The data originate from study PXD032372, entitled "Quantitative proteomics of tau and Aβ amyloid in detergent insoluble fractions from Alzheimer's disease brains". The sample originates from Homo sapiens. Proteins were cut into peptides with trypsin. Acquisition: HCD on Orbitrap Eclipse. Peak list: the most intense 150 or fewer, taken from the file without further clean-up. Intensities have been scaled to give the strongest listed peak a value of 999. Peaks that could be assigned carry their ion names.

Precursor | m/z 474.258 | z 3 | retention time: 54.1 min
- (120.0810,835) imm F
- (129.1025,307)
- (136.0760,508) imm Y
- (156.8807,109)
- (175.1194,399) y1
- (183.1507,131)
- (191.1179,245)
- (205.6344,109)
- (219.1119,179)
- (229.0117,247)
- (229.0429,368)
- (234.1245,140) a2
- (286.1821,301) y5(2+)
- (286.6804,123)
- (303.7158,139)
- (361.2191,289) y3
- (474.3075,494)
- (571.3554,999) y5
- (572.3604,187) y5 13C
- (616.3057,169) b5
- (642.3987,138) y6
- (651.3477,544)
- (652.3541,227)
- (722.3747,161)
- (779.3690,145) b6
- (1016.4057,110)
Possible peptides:
1. NFKPEYAPISVR, probability 90%
PTMs: none | Monoisotopic mass: 1419.7510 Da | Protein: EPM2A-interacting protein 1 (EPM2AIP1, Q7L775) | Taxon: Homo sapiens | Peptide ends: one end was not made by the enzyme